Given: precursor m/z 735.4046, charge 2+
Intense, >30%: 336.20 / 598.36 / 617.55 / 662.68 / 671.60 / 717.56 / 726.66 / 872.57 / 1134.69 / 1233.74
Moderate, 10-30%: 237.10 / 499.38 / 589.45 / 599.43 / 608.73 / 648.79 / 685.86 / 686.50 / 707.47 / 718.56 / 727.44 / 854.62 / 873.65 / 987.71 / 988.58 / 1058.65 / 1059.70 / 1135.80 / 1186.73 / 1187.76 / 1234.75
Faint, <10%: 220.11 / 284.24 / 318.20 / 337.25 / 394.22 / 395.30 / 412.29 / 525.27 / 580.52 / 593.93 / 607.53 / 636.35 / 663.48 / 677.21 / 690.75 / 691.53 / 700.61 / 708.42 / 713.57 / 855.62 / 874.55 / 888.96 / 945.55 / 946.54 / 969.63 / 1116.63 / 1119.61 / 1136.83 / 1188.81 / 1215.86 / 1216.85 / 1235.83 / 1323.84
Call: VHVFDHPLIQHK
Confidence: 99%
Modified residues: none
Chemical formula: C69H104N20O16
Monoisotopic mass: 1468.7939 Da
Precursor mass error: +0.5 ppm
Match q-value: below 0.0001
Protein match: Uracil phosphoribosyltransferase (upp, A6QIV6)
Position in protein: 4-15
Protein's organism: Staphylococcus aureus
Measured neutral mass: 1468.795 Da
Stretches of unproven order: H6-L8
Ion assignments: 284.24 [y2]; 412.29 [y3]; 525.27 [y4]; 872.57 [y7]; 987.71 [y8]; 1134.69 [y9]; 1233.74 [y10]; 617.55 [y10++]; 685.86 [y11++]; 237.10 [b2]; 336.20 [b3]; 598.36 [b5]; 945.55 [b8]; 1058.65 [b9]; 1186.73 [b10]; 593.93 [b10++]; 1323.84 [b11]; 662.68 [b11++]; 394.22 [y3-H2O]; 969.63 [y8-H2O]; 1116.63 [y9-H2O]; 1215.86 [y10-H2O]; 1216.85 [y10-NH3]; 318.20 [b3-H2O]; 707.47 [a6]; 726.66 [parent-H2O++]; 599.43 [b5 isotope]; 873.65 [y7 isotope]; 946.54 [b8 isotope]; 988.58 [y8 isotope]; 1059.70 [b9 isotope]; 1135.80 [y9 isotope]; 1187.76 [b10 isotope]; 1234.75 [y10 isotope]

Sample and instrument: Species: Staphylococcus aureus subsp. aureus str. Newman. Conditions of this sample: strain: Newman; material: cells; medium: chemically defined medium without methionine; treatment: methionine addition after methionine deprivation; dose: 10 mM methionine; time: 240 min after methionine addition; method: Orbitrap Elite, label-free. Protease used: trypsin. Fragmentation was carried out by CID. MS2 resolution: low (0.5 m/z tolerance).